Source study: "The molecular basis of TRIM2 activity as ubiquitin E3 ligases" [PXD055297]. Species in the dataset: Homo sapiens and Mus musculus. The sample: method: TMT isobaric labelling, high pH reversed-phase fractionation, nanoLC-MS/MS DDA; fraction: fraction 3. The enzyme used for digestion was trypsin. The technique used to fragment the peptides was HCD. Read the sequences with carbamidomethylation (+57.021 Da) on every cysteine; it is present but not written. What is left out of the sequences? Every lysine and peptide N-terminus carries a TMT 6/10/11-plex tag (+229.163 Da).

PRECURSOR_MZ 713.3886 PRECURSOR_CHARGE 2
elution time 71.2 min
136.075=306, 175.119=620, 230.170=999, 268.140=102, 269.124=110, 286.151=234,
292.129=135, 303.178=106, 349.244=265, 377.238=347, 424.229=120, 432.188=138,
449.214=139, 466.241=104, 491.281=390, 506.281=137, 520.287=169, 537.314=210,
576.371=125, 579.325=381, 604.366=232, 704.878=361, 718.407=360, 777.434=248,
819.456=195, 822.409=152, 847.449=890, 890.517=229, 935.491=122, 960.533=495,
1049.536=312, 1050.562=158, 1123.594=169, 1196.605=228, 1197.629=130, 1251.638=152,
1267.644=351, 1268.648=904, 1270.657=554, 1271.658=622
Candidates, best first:
#1 FNLNELYQR (firm, 99%)
Formula: C62[13C]4H101N16[15N]O18; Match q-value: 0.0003; Neutral mass: 1424.763 Da
Assignments: intact tag (230.17), b5 (847.45), y1 (175.12), b6 (960.53), b2 (491.28), y4 (579.33), p-NH3 2+ (704.88), b4 (718.41), b1 (377.24), y8 (1049.54), immonium Y (136.08), a1 (349.24), y2-NH3 (286.15), b3 (604.37), a5 (819.46), b7 (1123.59), y6 (822.41), y3-NH3 (449.21), int YQ (292.13), a3 (576.37), y7 (935.49), y2 (303.18), y3 (466.24)